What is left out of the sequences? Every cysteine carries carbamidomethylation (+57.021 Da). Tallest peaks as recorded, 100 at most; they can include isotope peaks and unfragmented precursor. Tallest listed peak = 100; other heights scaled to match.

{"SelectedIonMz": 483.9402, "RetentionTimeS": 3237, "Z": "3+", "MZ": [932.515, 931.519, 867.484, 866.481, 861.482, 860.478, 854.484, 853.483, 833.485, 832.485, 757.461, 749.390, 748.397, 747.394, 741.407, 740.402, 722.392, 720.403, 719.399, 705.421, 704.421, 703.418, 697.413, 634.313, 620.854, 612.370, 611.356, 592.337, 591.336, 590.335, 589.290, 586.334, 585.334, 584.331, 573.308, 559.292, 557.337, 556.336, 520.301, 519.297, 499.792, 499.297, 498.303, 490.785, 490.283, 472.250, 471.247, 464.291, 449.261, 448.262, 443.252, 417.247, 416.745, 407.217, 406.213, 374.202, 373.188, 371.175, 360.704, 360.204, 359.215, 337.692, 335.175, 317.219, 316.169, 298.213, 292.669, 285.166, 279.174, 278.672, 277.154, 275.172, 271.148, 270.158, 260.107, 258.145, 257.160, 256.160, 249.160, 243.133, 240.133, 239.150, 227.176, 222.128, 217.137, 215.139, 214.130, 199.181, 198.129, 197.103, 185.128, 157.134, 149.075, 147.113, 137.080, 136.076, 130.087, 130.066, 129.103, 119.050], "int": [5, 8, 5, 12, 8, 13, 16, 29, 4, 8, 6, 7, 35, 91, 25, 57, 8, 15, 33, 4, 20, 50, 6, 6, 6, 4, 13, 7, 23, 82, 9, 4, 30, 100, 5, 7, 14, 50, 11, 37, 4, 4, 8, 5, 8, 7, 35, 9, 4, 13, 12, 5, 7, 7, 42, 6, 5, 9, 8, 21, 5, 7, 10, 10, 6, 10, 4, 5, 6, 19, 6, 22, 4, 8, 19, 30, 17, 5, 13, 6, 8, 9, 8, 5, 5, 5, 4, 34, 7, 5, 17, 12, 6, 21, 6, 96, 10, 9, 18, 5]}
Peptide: GRAWLYLALMQK, confident, 99%
Calculated mass: 1448.7962 Da; Precursor error: +1.8 ppm; Share of listed intensity explained: 70%; From protein: RUN and FYVE domain-containing protein 1 (RUFY1, Q96T51); Taxon: Homo sapiens; Neutral mass: 1448.799 Da; Order taken from the database: G1-R2
Interpreted peaks: 147.113 = y1; 275.172 = y2; 406.213 = y3; 519.297 = y4; 590.335 = y5; 703.418 = y6; 866.481 = y7; 490.283 = y8++; 214.130 = b2; 285.166 = b3; 471.247 = b4; 584.331 = b5; 292.669 = b5++; 747.394 = b6; 374.202 = b6++; 860.478 = b7; 931.519 = b8; 129.103 = y1-H2O; 130.087 = y1-NH3; 257.160 = y2-H2O; 258.145 = y2-NH3; 573.308 = y5-NH3; 197.103 = b2-NH3; 443.252 = a4; 556.336 = a5; 719.399 = a6; 832.485 = a7; 157.134 = int. LA-CO; 185.128 = int. LA; 249.160 = int. LY-CO; 260.107 = int. MQ; 277.154 = int. LY; 298.213 = int. LAL; 316.169 = int. ALM; 373.188 = int. LMQ; 136.076 = imm(Y); 137.080 = imm(Y) 13C; 407.217 = y3 13C; 472.250 = b4 13C; 490.785 = y8++ 13C; 520.301 = y4 13C; 557.337 = a5 13C; 585.334 = b5 13C; 586.334 = b5 13C2; 591.336 = y5 13C; 592.337 = y5 13C2; 704.421 = y6 13C; 705.421 = y6 13C2; 720.403 = a6 13C; 748.397 = b6 13C; 833.485 = a7 13C; 861.482 = b7 13C; 867.484 = y7 13C; 932.515 = b8 13C

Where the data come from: The sample material stems from Homo sapiens. The protein sample was treated with trypsin for digestion. Fragment ions were generated by HCD.